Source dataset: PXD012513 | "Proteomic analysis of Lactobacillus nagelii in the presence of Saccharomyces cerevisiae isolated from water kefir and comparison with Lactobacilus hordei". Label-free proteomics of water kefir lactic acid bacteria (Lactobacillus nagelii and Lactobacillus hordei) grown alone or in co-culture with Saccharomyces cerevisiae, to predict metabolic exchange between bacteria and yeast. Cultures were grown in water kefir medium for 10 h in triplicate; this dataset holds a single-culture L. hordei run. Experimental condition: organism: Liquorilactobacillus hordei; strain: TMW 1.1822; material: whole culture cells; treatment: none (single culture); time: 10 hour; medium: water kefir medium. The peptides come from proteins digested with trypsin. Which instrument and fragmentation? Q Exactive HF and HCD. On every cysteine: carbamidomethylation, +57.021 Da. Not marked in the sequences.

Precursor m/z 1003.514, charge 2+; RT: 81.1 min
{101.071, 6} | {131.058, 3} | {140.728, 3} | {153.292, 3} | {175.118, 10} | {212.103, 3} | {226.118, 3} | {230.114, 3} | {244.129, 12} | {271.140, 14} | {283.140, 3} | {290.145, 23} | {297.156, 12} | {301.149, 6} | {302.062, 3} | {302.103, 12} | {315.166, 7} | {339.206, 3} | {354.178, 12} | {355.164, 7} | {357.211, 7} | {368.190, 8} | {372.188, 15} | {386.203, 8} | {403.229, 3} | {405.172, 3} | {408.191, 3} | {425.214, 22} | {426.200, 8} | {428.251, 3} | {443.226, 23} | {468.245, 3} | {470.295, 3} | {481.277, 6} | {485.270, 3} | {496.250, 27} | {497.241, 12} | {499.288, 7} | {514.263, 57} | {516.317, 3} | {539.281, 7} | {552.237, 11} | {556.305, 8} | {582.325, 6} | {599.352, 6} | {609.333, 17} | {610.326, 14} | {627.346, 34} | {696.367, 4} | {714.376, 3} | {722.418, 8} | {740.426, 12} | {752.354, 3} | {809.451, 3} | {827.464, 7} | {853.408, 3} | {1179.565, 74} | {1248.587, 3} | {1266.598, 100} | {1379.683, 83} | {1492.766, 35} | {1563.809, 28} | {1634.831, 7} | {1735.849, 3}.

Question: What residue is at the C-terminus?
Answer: R, arginine.

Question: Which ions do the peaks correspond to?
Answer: [(1266.598, "y11"), (1379.683, "y12"), (1179.565, "y10"), (514.263, "b6"), (1492.766, "y13"), (627.346, "b7"), (1563.809, "y14"), (496.250, "b6-H2O"), (290.145, "y2"), (443.226, "b5"), (425.214, "b5-H2O"), (609.333, "b7-H2O"), (372.188, "b4"), (271.140, "b3"), (610.326, "b7-NH3"), (244.129, "int. TAA"), (354.178, "b4-H2O"), (497.241, "b6-NH3"), (740.426, "b8"), (552.237, "y4"), (175.118, "y1"), (722.418, "b8-H2O"), (426.200, "b5-NH3"), (357.211, "int. TAAI"), (1634.831, "y15"), (355.164, "b4-NH3"), (827.464, "b9"), (599.352, "a7"), (101.071, "immonium Q"), (301.149, "int. AQT"), (230.114, "int. QT"), (283.140, "int. AQT-H2O"), (1248.587, "y11-H2O"), (212.103, "int. QT-H2O"), (226.118, "int. PQ"), (752.354, "y6"), (853.408, "y7"), (809.451, "b9-H2O"), (405.172, "y3")]

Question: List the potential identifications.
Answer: AAQTAAIISPQTTTVFDDR (prob. 99%)